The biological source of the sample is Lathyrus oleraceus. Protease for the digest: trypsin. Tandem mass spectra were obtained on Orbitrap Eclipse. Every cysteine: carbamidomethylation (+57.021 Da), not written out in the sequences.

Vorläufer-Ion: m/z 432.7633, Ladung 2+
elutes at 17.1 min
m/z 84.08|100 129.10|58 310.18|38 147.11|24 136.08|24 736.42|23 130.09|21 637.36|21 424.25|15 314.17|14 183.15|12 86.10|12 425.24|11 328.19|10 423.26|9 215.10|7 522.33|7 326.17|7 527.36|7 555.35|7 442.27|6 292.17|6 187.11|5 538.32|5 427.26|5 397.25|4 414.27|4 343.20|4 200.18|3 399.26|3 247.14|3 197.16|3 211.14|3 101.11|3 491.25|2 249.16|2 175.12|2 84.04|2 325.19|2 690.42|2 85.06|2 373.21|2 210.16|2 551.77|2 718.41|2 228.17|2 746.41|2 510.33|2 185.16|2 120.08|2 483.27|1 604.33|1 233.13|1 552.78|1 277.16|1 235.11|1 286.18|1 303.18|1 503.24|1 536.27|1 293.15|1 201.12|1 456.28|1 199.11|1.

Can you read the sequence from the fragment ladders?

A precursor at m/z 432.7633 with charge 2+ means a neutral mass of 863.512 Da.

Here is the y series, read from the C-terminus and starting from water plus a proton (19.018):
y1 147.11: +128.09 = K
y2 310.18: +163.07 = Y
y3 423.26: +113.08 = L/I
y4 522.33: +99.07 = V
y5 637.36: +115.03 = D
y6 736.42: +99.06 = V
Beyond the last y ion, up to the whole peptide (MH+): 128.10 = K

The b series goes from the N-terminus, and its starting value is a proton (1.007):
b2 228.17: +227.16 = maybe K + V; order not shown
b3 343.20: +115.03 = D
b4 442.27: +99.07 = V
b5 555.35: +113.08 = L/I
b6 718.41: +163.06 = Y
Mass difference, last b ion to MH+ minus H2O: 128.10 = K

matched_peptide = KVDVIYK; calculated_mass = 863.512 Da. Caveat: nothing in these steps tells L from I.

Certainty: 99%
Peak identities:
ion	m/z
y1	147.11
y2	310.18
y3	423.26
y4	522.33
y5	637.36
y6	736.42
b2	228.17
b3	343.20
b4	442.27
b5	555.35
b6	718.41
y1-H2O	129.10
y1-NH3	130.09
y2-H2O	292.17
y2-NH3	293.15
b2-H2O	210.16
b2-NH3	211.14
b3-H2O	325.19
b3-NH3	326.17
b4-NH3	425.24
b5-NH3	538.32
a1	101.11
a2	200.18
a4	414.27
a5	527.36
a6	690.42
precursor-NH3++	424.25
VD-CO internal	187.11
VD internal	215.10
IY-CO internal	249.16
IY internal	277.16
VDV internal	314.17
DVI internal	328.19
VDVI internal	427.26
DVIY internal	491.25
K-NH3 immonium	84.08
L/I immonium	86.10
Y immonium	136.08